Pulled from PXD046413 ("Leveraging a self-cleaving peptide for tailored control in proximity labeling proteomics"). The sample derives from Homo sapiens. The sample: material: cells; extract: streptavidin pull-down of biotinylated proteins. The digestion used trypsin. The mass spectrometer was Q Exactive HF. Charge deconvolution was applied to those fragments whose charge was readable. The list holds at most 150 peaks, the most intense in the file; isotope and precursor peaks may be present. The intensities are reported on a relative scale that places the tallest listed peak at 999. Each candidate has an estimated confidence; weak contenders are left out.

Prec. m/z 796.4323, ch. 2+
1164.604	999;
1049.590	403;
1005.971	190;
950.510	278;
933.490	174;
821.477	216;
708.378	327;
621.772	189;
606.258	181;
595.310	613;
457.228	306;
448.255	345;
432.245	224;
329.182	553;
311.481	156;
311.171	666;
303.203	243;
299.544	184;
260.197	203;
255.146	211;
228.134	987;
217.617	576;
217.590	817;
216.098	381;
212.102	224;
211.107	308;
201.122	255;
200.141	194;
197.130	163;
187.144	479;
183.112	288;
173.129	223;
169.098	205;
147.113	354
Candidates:
  LNTVDVELIYEGVK	99%
Mods: none; Formula: C72H118N16O24; Precursor error: -0.3 ppm; Matched intensity: 63%; Bonds covered: 10 of 13; Organism: Homo sapiens; Measured neutral mass: 1590.850 Da
Peak identities: {"147.113": "y1", "173.129": "internal-TV-CO", "183.112": "internal-TV-H2O", "200.141": "a2", "201.122": "internal-TV", "211.107": "b2-NH3", "216.098": "internal-NT", "228.134": "b2", "303.203": "y3", "311.171": "b3-H2O", "329.182": "b3", "432.245": "y4", "457.228": "internal-DVEL", "595.310": "y5", "821.477": "y7", "933.490": "y8-NH3", "950.510": "y8", "1049.590": "y9", "1164.604": "y10"}